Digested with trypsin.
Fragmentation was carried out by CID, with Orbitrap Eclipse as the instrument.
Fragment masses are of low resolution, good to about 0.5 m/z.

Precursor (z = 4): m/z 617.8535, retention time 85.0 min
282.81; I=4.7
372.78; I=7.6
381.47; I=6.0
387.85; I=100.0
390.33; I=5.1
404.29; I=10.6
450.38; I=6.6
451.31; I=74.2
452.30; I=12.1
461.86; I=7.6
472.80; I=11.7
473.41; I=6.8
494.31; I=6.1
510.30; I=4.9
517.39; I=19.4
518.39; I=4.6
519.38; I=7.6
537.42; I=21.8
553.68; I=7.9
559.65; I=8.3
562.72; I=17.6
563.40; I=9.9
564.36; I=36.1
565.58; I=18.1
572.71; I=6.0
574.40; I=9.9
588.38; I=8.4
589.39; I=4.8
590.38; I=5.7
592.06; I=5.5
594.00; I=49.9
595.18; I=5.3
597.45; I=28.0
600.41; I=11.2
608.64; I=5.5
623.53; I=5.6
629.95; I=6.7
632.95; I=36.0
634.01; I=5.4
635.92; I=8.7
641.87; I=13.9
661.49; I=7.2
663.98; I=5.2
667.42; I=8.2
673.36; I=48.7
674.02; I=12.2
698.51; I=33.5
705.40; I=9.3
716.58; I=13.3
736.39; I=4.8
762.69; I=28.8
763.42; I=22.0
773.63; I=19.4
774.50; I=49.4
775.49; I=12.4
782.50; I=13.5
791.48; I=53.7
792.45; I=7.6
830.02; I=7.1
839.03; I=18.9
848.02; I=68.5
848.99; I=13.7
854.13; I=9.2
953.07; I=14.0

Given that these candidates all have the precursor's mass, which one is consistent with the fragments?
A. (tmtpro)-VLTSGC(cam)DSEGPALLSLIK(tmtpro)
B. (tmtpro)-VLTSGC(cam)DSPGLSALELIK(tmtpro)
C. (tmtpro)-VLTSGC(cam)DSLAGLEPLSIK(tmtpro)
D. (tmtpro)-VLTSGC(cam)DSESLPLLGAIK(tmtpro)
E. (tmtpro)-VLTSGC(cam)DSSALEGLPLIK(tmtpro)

Answer E: (tmtpro)-VLTSGC(cam)DSSALEGLPLIK(tmtpro). The number of matched b and y ions is 12 for A, 11 for B, 11 for C, 13 for D and 16 for E.

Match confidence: 99%
Assigned peaks: y4++ = 387.85, y1 = 451.31, b14++ = 848.02, b13++ = 791.48, y8++ = 594.00, y4 = 774.50, y10++ = 673.36, y2 = 564.36, b10-H2O++ = 632.95, b11++ = 698.51, b9-H2O++ = 597.45, y7++ = 537.42, b2 = 517.39, b14-H2O++ = 839.03, b16++ = 953.07, b10++ = 641.87, b13-H2O++ = 782.50, y11++ = 716.58, y4 iso1 = 775.49, y1 iso1 = 452.30, y6++ = 472.80, b3-H2O = 600.41, b1 = 404.29, b4 = 705.40, y13++ = 854.13, a3 = 590.38, y2++ = 282.81, b2 iso1 = 518.39